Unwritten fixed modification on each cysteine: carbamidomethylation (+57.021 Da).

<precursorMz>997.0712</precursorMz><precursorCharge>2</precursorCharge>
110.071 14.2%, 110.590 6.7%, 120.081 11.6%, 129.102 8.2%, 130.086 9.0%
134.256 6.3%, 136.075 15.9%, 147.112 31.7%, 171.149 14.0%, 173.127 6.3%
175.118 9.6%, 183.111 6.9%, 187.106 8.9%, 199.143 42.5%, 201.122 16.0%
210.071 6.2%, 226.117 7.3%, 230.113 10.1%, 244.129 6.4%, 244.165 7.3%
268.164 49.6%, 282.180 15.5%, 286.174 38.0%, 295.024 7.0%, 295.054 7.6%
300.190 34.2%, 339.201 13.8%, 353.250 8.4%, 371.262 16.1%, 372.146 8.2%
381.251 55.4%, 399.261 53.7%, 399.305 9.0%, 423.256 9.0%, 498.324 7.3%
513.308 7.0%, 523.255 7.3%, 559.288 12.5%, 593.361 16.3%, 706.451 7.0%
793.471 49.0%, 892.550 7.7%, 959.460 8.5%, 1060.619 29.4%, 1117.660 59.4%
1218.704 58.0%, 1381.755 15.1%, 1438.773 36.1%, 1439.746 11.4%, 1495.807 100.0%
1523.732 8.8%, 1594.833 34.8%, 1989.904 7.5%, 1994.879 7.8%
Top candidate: VVSLVGGYTGPAVSLGLYIK 99%
Modifications: none
Molecular formula: C94H153N21O26
Precursor mass error: -0.9 ppm
Explained intensity: 78%
Backbone bonds with an ion: 15 of 19
Order not shown by the fragments: P11-A12, G16-L17, Y18-I19
Assigned peaks: 129.102 y1-H2O, 130.086 y1-NH3, 136.075 imm(Y), 147.112 y1, 171.149 a2, 173.127 SL-CO internal, 183.111 SL-H2O internal, 187.106 VS internal, 199.143 b2, 201.122 SL internal, 226.117 GPA internal, 268.164 b3-H2O, 282.180 VSL-H2O internal, 286.174 b3, 300.190 VSL internal, 371.262 a4, 381.251 b4-H2O, 399.261 b4, 423.256 y3, 498.324 b5, 593.361 y5, 706.451 y6, 793.471 y7, 892.550 y8, 1060.619 y10, 1117.660 y11, 1218.704 y12, 1381.755 y13, 1438.773 y14, 1495.807 y15

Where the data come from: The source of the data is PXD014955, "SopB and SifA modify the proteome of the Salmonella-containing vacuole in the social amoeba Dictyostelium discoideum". Organisms in this study: Dictyostelium discoideum and Salmonella enterica subsp. enterica serovar Typhimurium str. 14028S. Experimental condition: fraction: gel slice 5. Digestion: trypsin. Instrument: Q Exactive, HCD.